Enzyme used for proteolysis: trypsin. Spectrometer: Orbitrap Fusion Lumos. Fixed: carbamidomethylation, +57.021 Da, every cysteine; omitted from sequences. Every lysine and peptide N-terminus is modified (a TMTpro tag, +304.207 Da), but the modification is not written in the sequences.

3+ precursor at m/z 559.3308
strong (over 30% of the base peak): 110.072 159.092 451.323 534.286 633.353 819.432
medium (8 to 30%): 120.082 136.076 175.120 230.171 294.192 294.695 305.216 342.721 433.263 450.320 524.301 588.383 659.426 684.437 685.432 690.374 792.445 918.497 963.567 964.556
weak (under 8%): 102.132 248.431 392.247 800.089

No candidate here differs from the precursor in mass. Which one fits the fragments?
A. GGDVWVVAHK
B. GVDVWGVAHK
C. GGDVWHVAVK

A; GGDVWVVAHK. Tally of matched b and y ions: 8 for A, 5 for B and 4 for C.

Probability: 99%
Fragment assignments:
- immonium H, 110.072
- immonium W, 159.092
- y2++, 294.695
- whole tag, 305.216
- y1, 451.323
- b3, 534.286
- y2, 588.383
- b4, 633.353
- y3, 659.426
- b5, 819.432
- b6, 918.497